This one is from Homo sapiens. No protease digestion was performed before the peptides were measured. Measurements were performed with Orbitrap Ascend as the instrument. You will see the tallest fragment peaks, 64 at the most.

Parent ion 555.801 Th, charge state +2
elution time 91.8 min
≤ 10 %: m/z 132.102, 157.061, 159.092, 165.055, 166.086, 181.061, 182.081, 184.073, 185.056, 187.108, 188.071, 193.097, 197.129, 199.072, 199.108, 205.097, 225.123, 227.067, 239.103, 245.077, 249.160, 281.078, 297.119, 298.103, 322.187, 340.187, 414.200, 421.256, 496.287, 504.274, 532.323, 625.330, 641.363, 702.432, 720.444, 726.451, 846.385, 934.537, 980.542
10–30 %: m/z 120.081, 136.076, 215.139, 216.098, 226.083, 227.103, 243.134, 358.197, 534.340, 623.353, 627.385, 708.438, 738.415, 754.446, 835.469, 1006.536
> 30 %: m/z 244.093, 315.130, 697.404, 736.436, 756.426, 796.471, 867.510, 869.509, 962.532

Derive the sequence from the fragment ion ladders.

Precursor m/z = 555.801, charge = 2+, neutral mass = 1109.587 Da.

y ladder (C-terminus first), start = water + proton (19.018):
y1 166.086: +147.068 = F
y2 322.187: +156.101 = R
y3 421.256: +99.069 = V
y4 534.340: +113.084 = L/I
y5 697.404: +163.064 = Y
y6 796.471: +99.067 = V
y7 867.510: +71.039 = A
Last y ion to MH+: 243.08 = a gap, perhaps D + Q, or E + N, or G + W

b ladder, read from the N-terminal end, beginning with a proton (1.007):
b2 244.093: +243.086 = a gap, perhaps D + Q, or E + N, or G + W
b3 315.130: +71.037 = A
b4 414.200: +99.070 = V

These singly charged ions give only part of the sequence: [gap 243.086]AVYLVRF. Leu and Ile weigh the same, so both are written L.

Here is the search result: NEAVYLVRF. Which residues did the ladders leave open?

- NE: calculated 243.086, observed 243.086
The whole peptide comes to 1109.587 Da, against 1109.587 measured.

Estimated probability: 99%
Assigned peaks:
867.510 y(7)
697.404 y(5)
796.471 y(6)
244.093 b(2)
315.130 b(3)
216.098 a(2)
534.340 y(4)
226.083 b(2)-H2O
136.076 immonium Y
120.081 immonium F
322.187 y(2)
298.103 b(3)-NH3
227.067 b(2)-NH3
421.256 y(3)
166.086 y(1)
414.200 b(4)
297.119 b(3)-H2O
532.323 YLVR internal
Another precursor seems to contribute: ELIERIPEL (2+, m/z 556.32): y(1) 132.102, b(2) 243.134, y(3) 358.197, y(5) 627.385, b(5) 641.363, b(6) 754.446, y(6) 756.426, y(7) 869.509, b(8) 980.542